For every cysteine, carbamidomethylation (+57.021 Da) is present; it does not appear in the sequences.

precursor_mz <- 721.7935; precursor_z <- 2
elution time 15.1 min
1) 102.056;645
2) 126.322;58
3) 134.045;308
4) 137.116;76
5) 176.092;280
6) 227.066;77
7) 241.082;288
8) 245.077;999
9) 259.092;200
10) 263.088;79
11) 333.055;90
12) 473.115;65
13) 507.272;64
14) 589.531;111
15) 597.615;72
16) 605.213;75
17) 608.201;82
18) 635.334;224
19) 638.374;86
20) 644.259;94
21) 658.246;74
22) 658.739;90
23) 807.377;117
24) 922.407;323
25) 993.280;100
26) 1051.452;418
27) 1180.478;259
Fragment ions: y1 +D (134.045), y2 +E (263.088), b6 (507.272), b8 +GA (635.334), b10 +GD (807.377), b11 +D (922.407), b12 +E (1051.452), b13 +E (1180.478), y2-H2O (245.077), EE-H2O internal (241.082), EE internal (259.092), imm(E) (102.056)
Candidate: K[Label:13C(6)15N(2)]GQGGAGAGDDEEED
Certainty: high
Modified residues: a heavy SILAC label on K1; Elemental formula: C48[13C]6H83N15[15N]2O29; Precursor mass error: +2.8 ppm; Bonds covered: 7 of 14; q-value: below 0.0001; Precursor neutral mass: 1441.572 Da; Stretches of unproven order: K1-A6, G7-A8, G9-D10

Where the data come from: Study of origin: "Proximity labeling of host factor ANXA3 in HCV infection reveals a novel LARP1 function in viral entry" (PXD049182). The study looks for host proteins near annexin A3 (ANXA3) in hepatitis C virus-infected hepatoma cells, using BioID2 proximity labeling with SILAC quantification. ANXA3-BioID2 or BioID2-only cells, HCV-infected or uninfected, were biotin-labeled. The sample: organism: Homo sapiens; hepatitis C virus; strain: Huh7.5; material: cell lysate streptavidin pull-down; extract: biotinylated proteins, streptavidin enrichment, in-gel trypsin digest. Protein cleavage by trypsin. Measured on Q Exactive (HCD).